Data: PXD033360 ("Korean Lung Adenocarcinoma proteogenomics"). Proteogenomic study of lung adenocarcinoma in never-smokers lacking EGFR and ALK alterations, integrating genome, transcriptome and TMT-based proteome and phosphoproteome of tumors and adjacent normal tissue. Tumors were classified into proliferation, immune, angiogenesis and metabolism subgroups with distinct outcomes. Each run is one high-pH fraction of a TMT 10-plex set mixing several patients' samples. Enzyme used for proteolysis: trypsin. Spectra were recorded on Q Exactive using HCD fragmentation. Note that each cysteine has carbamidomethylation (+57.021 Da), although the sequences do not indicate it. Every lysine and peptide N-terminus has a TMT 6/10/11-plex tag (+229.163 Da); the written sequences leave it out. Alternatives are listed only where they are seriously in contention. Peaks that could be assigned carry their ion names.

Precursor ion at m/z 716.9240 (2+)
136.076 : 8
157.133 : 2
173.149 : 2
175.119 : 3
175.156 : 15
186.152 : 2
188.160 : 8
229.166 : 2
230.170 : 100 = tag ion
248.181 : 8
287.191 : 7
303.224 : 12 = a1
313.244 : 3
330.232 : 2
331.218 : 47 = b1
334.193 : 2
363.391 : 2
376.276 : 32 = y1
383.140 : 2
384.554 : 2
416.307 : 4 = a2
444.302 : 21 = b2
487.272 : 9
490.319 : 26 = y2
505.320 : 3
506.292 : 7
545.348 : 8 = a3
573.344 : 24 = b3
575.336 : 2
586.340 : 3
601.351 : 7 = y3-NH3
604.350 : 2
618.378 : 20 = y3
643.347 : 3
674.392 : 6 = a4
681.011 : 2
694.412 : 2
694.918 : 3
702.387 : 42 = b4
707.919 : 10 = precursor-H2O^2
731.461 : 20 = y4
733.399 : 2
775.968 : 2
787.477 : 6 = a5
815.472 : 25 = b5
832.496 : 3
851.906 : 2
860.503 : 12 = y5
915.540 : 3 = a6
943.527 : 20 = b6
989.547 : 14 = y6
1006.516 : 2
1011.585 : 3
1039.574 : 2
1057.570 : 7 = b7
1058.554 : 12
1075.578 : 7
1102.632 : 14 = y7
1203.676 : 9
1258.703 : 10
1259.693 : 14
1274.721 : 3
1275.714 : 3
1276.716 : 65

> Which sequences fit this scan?
TIEELQNK
Assignment confidence: near certain

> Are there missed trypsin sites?
Zero missed sites.

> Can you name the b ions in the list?
b1, b2, b3, b4, b5, b6 and b7.

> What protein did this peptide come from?
Keratin, type I cytoskeletal 17 (KRT17, Q04695), residues 137 to 144.

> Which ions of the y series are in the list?
y1, y2, y3, y4, y5, y6 and y7.